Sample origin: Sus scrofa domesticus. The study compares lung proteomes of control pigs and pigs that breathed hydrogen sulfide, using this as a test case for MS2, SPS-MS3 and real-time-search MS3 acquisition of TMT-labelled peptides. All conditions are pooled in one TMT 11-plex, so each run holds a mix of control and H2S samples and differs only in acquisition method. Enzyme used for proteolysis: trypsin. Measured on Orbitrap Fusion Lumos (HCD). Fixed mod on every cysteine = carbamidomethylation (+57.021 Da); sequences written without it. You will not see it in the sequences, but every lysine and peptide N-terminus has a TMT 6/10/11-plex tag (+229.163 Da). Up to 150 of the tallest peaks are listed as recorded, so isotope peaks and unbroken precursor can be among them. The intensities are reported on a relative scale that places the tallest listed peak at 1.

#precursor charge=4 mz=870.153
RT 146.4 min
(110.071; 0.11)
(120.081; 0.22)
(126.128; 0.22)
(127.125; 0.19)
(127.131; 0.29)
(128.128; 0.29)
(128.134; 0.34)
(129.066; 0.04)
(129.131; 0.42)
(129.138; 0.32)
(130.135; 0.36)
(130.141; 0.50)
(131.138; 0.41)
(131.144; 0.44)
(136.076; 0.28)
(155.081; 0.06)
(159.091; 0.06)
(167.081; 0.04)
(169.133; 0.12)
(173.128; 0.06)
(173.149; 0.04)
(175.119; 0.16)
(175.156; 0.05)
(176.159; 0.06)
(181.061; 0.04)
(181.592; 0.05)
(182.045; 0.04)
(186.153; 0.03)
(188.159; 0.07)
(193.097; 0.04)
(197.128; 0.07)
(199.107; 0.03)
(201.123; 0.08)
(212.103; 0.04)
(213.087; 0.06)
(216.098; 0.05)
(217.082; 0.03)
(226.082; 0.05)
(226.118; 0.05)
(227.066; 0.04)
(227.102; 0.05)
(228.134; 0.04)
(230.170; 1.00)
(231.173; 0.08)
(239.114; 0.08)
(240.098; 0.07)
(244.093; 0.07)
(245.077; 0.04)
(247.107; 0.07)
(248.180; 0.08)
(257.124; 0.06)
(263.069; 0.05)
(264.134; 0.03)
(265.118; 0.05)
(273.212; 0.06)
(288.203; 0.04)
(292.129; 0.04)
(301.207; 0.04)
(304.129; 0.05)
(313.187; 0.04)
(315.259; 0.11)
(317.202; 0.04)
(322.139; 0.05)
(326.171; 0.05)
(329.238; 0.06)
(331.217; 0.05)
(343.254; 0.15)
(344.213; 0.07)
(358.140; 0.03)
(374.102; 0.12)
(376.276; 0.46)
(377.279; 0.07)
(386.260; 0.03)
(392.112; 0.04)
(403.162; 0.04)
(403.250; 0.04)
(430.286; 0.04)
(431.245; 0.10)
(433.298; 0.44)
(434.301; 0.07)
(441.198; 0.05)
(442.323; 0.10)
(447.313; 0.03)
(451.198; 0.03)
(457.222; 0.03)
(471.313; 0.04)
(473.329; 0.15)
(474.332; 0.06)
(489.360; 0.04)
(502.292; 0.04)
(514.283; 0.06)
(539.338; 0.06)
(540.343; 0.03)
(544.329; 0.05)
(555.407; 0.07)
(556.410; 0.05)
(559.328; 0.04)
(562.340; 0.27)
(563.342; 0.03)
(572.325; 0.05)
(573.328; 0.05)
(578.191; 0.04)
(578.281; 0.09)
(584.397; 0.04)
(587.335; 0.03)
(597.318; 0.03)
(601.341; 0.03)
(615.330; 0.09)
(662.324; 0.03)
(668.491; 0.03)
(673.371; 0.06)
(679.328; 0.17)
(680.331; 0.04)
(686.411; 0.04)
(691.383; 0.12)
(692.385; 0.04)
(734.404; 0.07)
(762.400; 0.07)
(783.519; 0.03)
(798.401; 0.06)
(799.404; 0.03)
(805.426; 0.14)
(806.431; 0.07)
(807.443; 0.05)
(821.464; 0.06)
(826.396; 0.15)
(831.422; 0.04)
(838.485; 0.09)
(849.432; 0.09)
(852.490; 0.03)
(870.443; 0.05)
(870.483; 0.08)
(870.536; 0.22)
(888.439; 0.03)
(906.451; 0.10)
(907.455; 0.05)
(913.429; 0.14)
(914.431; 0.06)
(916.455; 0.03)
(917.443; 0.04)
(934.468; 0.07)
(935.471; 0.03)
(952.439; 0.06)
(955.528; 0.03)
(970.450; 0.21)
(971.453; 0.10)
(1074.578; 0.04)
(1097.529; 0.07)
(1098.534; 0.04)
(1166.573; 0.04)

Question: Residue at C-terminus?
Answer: K, that is, lysine.

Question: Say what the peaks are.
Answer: 376.276: y1, 433.298: y2, 562.340: y3, 691.383: y4, 805.426: y5, 934.468: y6, 1097.529: y7, 344.213: b1, 431.245: b2, 578.281: b3, 679.328: b4, 826.396: b5, 913.429: b6, 970.450: b7, 1166.573: b9, 544.329: y3-H2O, 673.371: y4-H2O, 916.455: y6-H2O, 917.443: y6-NH3, 514.283: b3-CH4SO, 615.330: b4-CH4SO, 762.400: b5-CH4SO, 849.432: b6-CH4SO, 906.451: b7-CH4SO, 952.439: b7-H2O, 403.250: a2, 798.401: a5, 292.129: int. FSG, 304.129: int. GYT-H2O, 322.139: int. GYT, 326.171: int. PVE, 374.102: int. EDM(+15.99)-H2O, 392.112: int. EDM(+15.99), 441.198: int. PVED, 120.081: imm. F, 136.076: imm. Y, 230.170: tag ion, 126.128: reporter, 127.125: reporter, 127.131: reporter, 128.128: reporter, 128.134: reporter, 129.131: reporter, 129.138: reporter, 130.135: reporter, 130.141: reporter, 131.138: reporter, 131.144: reporter, 231.173: tag ion 13C, 377.279: y1 13C, 434.301: y2 13C, 563.342: y3 13C, 680.331: b4 13C, 692.385: y4 13C, 799.404: a5 13C, 806.431: y5 13C, 907.455: b7-CH4SO 13C, 914.431: b6 13C, 935.471: y6 13C, 971.453: b7 13C, 1098.534: y7 13C

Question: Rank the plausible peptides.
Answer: NSM(+15.99)TFSGPVEDM(+15.99)FGYTVQQYENEEGK - 99%
Probable co-eluting peptide: IVLLDSSLEYK, 2+, precursor 869.53. Ions: 442.323: b2, 539.338: y2, 555.407: b3, 668.491: b4, 783.519: b5, 955.528: y6